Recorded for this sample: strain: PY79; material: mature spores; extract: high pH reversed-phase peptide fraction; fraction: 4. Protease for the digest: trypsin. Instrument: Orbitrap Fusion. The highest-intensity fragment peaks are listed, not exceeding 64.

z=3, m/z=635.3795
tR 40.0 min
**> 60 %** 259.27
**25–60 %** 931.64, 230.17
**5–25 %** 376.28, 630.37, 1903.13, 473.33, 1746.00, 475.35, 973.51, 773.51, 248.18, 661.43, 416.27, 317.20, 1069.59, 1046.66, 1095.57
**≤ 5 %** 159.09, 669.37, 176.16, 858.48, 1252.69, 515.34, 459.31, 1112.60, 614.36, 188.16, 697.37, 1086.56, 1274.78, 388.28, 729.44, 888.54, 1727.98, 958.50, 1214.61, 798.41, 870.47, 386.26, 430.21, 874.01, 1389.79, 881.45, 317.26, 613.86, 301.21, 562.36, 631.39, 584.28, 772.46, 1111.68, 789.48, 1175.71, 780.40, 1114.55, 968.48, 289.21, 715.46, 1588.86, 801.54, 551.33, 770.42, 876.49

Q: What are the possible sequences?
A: (+229.16)-SVVDVEDTK(+229.16)PK(+229.16) 99%

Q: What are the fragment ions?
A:
230.17,whole tag
289.21,a1
317.20,b1
376.28,y1
388.28,a2
416.27,b2
473.33,y2
515.34,b3
630.37,b4
729.44,b5
858.48,b6
931.64,y4
973.51,b7
1046.66,y5
1175.71,y6
1274.78,y7
1389.79,y8